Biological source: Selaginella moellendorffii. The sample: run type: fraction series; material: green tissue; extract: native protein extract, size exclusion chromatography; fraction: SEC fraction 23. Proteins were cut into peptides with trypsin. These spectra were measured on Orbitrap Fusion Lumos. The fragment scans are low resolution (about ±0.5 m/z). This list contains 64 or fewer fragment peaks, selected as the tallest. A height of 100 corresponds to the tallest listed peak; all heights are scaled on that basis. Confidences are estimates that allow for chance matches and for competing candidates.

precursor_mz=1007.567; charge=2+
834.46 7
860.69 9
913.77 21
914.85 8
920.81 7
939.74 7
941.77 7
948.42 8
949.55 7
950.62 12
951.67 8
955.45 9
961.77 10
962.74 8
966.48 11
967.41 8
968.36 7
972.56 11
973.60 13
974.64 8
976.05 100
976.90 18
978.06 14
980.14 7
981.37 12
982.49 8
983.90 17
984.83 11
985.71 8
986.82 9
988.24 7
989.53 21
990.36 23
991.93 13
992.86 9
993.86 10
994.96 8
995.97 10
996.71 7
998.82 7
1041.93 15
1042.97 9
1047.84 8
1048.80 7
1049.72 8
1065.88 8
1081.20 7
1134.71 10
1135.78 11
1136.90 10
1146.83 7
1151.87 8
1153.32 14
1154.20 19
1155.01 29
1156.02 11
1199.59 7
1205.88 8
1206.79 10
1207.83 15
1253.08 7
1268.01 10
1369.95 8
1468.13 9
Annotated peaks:
860.69 b9
913.77 y9
914.85 y9 iso1
973.60 b10
974.64 b10 iso1
998.82 precursor-18^2
1041.93 y10
1042.97 y10 iso1
1155.01 y11
1156.02 y11 iso1
1268.01 y12
1468.13 y14
Best hit: SIM(+15.99)GAAAEIIKPVTLELGGK (strong, 90%)
Modifications: oxidation on M3
Calculated mass: 2013.1180 Da
Share of listed intensity explained: 19%
Cleavages seen: 5 of 19
Observed mass: 2013.119 Da
Residues whose order the peaks leave open: S1-A6, A7-E8, P12-K20